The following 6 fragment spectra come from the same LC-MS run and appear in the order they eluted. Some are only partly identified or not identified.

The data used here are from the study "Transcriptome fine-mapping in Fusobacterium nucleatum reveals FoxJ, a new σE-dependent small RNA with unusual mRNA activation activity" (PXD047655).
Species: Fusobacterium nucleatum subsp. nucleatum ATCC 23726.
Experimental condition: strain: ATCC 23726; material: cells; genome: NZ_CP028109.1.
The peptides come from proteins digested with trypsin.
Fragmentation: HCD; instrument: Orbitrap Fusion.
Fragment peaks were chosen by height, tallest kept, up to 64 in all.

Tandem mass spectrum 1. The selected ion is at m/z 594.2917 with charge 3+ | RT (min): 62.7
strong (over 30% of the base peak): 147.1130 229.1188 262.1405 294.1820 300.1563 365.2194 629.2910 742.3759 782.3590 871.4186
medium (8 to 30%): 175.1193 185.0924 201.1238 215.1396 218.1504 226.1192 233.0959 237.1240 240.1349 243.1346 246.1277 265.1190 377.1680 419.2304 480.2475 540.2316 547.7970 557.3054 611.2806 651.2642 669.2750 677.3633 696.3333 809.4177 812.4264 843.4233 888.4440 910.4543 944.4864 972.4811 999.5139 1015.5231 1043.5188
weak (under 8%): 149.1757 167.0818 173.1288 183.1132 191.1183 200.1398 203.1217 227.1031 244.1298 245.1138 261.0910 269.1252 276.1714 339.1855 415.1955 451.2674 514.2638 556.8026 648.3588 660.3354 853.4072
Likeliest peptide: C[Carbamidomethyl]INLKEESEPEIYR selected as M+1, very weak
Fragment matches: y1 (175.12); a2 (246.13); y5++ (339.19); y3 (451.27); y5-NH3 (660.34); y5 (677.36)

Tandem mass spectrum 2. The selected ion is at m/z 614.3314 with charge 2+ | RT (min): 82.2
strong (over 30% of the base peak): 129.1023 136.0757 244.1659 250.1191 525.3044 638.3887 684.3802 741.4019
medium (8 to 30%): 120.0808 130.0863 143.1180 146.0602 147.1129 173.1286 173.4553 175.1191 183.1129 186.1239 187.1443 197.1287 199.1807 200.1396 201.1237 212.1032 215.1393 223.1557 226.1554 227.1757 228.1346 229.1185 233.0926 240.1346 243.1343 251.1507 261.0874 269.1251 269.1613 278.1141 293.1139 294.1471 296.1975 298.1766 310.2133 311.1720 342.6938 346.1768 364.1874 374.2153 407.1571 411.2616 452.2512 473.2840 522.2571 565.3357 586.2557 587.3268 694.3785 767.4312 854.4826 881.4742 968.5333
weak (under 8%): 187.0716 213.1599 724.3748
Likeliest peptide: NYEVLYSIPK selected as M+2, weak
Fragment matches: y1-H2O (129.10); y1-NH3 (130.09); immonium Y (136.08); y1 (147.11); y2-H2O (226.16); y2 (244.17); a2 (250.12); b2-NH3 (261.09); b2 (278.11); internal SIP (298.18); internal LYS-H2O (346.18); internal LYS (364.19); b3 (407.16)

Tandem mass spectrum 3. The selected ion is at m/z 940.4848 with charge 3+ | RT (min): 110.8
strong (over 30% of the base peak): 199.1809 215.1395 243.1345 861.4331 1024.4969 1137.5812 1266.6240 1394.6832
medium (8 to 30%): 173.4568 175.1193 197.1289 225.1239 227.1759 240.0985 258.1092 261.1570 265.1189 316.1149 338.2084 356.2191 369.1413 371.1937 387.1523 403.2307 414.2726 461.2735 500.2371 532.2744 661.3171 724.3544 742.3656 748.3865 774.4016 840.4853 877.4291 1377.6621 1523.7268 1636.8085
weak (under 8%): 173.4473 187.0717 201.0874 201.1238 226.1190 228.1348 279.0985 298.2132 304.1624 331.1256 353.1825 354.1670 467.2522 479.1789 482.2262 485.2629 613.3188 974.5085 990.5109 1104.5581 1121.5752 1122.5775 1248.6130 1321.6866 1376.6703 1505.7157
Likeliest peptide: LIAEYDYLTNKFELNLEGTESLNK selected as M+2, strong
Fragment matches: a2 (199.18); b2 (227.18); y2 (261.16); b3 (298.21); y4 (461.27); y7 (748.39); y8 (877.43); y9 (990.51); y10 (1104.56)

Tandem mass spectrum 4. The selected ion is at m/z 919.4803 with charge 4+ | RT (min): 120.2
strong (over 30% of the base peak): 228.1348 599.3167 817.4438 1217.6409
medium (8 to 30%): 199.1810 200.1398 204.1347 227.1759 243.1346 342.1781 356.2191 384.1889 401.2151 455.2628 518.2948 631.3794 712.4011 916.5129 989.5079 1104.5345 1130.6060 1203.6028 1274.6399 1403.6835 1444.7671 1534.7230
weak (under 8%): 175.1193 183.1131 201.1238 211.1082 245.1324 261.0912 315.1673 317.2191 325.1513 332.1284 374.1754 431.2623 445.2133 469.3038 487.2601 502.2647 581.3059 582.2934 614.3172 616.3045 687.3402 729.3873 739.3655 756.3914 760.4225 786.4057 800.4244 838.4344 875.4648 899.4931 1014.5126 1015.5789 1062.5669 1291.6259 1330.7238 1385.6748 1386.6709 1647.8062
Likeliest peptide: GSALGALNGEEKWVEKILELMEAVDNYIPTPER selected as M+3, moderate; GSALGALN[Deamidated]GEEKWVEKILELMEAVDNYIPTPER selected as M+2, very weak
Fragment matches for the first candidate: y1 (175.12); internal MEA (332.13); internal ILE (356.22); internal ELM (374.18); y3-NH3 (384.19); y3 (401.22); internal LMEA (445.21); internal ILEL (469.30); internal LELM (487.26); y4 (502.26); y5-H2O (581.31); y5-NH3 (582.29); y5 (599.32); y6 (712.40); y7 (875.46); y8 (989.51); y9 (1104.53); y10 (1203.60); y11 (1274.64); y12-H2O (1385.67); y12-H2O isotope (1386.67); y12 (1403.68); y13 (1534.72); y14 (1647.81)

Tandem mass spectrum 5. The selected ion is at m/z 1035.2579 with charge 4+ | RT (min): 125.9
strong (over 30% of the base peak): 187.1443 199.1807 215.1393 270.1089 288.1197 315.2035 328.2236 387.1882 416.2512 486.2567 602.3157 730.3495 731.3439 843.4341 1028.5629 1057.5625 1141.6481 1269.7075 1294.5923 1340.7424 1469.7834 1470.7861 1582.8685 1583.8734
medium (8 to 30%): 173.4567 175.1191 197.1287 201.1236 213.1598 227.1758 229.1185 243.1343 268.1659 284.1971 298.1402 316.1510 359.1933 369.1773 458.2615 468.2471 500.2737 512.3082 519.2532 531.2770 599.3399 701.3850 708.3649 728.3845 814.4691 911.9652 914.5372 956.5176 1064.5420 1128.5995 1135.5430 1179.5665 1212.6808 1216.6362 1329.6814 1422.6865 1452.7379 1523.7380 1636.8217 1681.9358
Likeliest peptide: TLILSNDDSYIKDEMDTNFVSVLTKDDQEETAALFR selected as M+1, moderate
Fragment matches: y1 (175.12); a2 (187.14); b2-H2O (197.13); b2 (215.14); b3 (328.22); internal LTKD (458.26); internal IKDE (486.26); y16++ (911.97); y9 (1064.54); y10 (1179.57); y11 (1294.59); y12 (1422.69); y13 (1523.74); y14 (1636.82)

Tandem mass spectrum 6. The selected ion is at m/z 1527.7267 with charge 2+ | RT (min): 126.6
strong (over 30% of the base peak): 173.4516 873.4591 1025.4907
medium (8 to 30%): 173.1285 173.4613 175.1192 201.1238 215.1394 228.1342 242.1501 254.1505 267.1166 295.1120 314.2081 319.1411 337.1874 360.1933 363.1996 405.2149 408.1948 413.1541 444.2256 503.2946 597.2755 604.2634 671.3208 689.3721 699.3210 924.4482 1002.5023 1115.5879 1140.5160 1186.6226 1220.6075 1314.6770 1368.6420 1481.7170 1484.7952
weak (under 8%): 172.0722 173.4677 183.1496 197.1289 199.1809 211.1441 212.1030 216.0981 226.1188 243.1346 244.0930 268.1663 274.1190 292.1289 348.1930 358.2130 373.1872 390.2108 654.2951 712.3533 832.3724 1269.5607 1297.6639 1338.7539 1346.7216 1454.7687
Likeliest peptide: MYLAGYYPGVTIEDIVEN[Deamidated]TGFEIDTSR, strong
Fragment matches: y1 (175.12); internal LAG (242.15); internal PGV (254.15); a2 (267.12); internal AGY (292.13); b2 (295.11); internal VTI (314.21); internal YLA (348.19); y3 (363.20); internal YLAG (405.21); b3 (408.19); a6 (671.32); b6 (699.32); y8 (924.45); y9 (1025.49); y10 (1140.52); y11 (1269.56); y12 (1368.64); y13 (1481.72)